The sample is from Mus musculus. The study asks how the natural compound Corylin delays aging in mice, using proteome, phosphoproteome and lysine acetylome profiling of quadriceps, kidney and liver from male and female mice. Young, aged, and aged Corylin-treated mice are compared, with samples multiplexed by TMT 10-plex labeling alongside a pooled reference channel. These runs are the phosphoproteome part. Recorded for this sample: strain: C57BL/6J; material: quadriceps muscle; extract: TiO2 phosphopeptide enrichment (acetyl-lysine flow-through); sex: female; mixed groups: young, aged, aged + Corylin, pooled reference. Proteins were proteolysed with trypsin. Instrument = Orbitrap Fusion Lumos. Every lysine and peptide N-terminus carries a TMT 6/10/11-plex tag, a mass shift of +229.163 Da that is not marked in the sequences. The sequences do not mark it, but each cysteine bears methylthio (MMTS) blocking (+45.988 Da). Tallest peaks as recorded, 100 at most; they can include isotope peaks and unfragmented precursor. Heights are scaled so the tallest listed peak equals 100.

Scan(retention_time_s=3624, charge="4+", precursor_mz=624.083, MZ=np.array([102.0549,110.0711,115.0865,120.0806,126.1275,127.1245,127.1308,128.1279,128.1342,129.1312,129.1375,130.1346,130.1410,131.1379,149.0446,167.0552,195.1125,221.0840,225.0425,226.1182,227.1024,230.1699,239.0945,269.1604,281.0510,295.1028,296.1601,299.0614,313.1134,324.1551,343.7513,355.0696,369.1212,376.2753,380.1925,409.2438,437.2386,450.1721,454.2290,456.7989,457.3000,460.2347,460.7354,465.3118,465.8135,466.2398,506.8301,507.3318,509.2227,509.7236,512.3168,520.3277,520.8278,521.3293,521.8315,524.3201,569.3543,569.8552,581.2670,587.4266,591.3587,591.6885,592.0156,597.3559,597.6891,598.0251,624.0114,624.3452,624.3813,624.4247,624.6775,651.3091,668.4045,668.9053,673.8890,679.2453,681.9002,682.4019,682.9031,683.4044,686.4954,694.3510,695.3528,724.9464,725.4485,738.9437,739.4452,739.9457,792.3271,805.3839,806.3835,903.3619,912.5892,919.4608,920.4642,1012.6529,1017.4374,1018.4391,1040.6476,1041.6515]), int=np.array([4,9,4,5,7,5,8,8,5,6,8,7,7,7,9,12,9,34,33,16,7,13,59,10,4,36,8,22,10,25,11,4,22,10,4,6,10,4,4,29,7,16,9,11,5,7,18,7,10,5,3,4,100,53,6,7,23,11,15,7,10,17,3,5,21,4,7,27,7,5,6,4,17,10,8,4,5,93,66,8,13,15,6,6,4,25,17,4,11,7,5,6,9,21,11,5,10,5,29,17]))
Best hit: KVPEQPPELPQLDS[Phospho]QHL, probability 0.99
Mods: phosphorylation on S14
Formula: C103[13C]8H180N25[15N]2O35P
Monoisotopic mass: 2492.3082 Da
Explained intensity: 63%
Bonds covered: 10 of 16
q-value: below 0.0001
Protein match: Nucleobindin-1 (Nucb1, Q02819)
Location: 443-459
Taxon: Mus musculus
Observed mass: 2492.303 Da
Peak identities: b_5++ 520.8278, b_8++ 682.4019, b_8++ 13C 682.9031, b_5++ 13C 521.3293, b_4++ 456.7989, b_5 1040.6476, b_9++ 738.9437, internal-PPE 324.1551, b_6++ 569.3543, y_8-H3PO4 919.4608, b_9++ 13C 739.4452, b_5 13C 1041.6515, y_8-H3PO4++ 460.2347, internal-QP 226.1182, y_5-H3PO4 581.2670, y_6-H3PO4 694.3510, b_2 686.4954, intact tag 230.1699, b_6++ 13C 569.8552, b_2++ 343.7513, y_6 792.3271, y_8-H3PO4 13C 920.4642, y_8 1017.4374, y_8++ 509.2227, y_2 269.1604, internal-PPEL 437.2386, internal-PP 195.1125, imm(H) 110.0711, b_4 912.5892, y_8-H3PO4++ 13C 460.7354, reporter ion 127.1308, b_8++ 13C2 683.4044, b_8-NH3++ 673.8890, reporter ion 129.1375, reporter ion 128.1279, reporter ion 130.1346, b_1 587.4266, b_4++ 13C 457.3000, reporter ion 130.1410, reporter ion 126.1275, internal-PE 227.1024, reporter ion 131.1379, y_4-H3PO4 466.2398, reporter ion 129.1312, y_6-H3PO4 13C 695.3528, b_5++ 13C2 521.8315, y_7-NH3 903.3619, y_8++ 13C 509.7236, reporter ion 127.1245, y_8 13C 1018.4391, a_5 1012.6529, reporter ion 128.1342, imm(E) 102.0549, y_3-NH3 380.1925, internal-VPEQ 454.2290, y_5 679.2453, b_9++ 13C2 739.9457, b_5-NH3++ 512.3168